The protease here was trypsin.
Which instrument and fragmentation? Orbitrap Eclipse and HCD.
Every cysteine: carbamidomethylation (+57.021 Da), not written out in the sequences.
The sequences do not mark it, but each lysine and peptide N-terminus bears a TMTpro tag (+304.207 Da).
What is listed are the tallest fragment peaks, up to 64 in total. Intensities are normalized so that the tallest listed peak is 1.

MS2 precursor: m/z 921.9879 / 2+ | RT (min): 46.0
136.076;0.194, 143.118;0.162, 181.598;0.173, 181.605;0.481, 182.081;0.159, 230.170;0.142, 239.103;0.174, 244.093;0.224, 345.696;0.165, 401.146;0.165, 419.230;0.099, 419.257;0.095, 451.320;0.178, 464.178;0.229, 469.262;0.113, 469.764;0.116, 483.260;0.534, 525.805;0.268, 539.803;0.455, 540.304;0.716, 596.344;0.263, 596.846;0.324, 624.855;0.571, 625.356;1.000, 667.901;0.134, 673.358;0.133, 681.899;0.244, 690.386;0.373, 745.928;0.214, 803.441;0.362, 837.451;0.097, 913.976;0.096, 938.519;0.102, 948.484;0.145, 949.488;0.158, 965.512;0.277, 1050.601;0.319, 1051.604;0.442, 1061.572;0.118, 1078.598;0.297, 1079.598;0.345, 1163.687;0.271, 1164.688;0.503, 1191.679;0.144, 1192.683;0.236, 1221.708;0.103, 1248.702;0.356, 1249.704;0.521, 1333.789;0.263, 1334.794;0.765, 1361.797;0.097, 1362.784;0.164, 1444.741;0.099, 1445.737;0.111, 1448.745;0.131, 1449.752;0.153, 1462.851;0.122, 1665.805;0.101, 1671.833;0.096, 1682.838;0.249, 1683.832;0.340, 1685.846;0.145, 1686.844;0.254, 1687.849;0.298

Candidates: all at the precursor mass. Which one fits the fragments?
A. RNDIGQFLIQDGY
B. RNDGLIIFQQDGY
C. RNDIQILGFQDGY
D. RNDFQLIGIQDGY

Option D. Tally of matched b and y ions: 6 for A, 4 for B, 4 for C and 12 for D.

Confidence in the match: near certain
Interpreted peaks: {"y1+": 182.081, "y2+": 239.103, "b3+": 690.386, "b4+": 837.451, "b5+": 965.512, "b6+": 1078.598, "b6++": 539.803, "b7+": 1191.679, "b7++": 596.344, "b8+": 1248.702, "b8++": 624.855, "b9+": 1361.797, "y4-H2O+": 464.178, "b3-NH3+": 673.358, "b5-NH3+": 948.484, "b6-NH3+": 1061.572, "a6+": 1050.601, "a7+": 1163.687, "a9+": 1333.789, "immonium Y": 136.076, "b7++ M+1": 596.846, "b5-NH3+ M+1": 949.488, "b6+ M+1": 1079.598, "b8+ M+1": 1249.704}